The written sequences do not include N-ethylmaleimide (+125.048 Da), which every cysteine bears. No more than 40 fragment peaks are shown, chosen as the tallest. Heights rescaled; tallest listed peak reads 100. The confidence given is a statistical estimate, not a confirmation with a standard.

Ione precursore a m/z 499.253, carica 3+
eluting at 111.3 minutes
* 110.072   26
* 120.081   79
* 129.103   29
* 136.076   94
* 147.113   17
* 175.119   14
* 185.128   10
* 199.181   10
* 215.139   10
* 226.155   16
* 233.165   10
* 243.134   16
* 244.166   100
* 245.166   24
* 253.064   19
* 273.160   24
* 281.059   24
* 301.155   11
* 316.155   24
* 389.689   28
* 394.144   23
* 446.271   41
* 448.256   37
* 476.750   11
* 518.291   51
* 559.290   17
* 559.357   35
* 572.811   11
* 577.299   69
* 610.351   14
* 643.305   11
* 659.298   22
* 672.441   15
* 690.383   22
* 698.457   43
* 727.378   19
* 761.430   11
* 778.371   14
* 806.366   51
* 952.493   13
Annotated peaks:
  110.072 Imm-H
  120.081 Imm-F
  129.103 y(1)-H2O
  136.076 Imm-Y
  147.113 y(1)
  215.139 int. IE-CO
  226.155 y(2)-H2O
  243.134 int. IE
  244.166 y(2)
  448.256 y(4)
  559.290 y(5)-H2O
  572.811 y(10)++
  577.299 y(5)
  659.298 b(6)
  690.383 y(6)
  778.371 a(7)
  806.366 b(7)
Best hit: YGMHGLFIEGFPK
How sure: very strong
Calculated monoisotopic mass: 1494.7330 Da | Backbone bonds with an ion: 7 of 12 | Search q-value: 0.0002 | Source protein: Related to the N terminus of tre oncogene, isoform A (RN-tre, A1Z9K4) | Protein's organism: Drosophila melanogaster | Observed mass: 1494.737 Da

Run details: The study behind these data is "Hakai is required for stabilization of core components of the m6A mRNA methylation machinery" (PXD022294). Source organism: Drosophila melanogaster. The sample: strain: S2R+; material: cells; silac mix: Hakai knockdown (heavy) vs lacZ control knockdown (light), forward. The enzyme used for digestion was trypsin. MS/MS on Q Exactive Plus, fragmentation by HCD.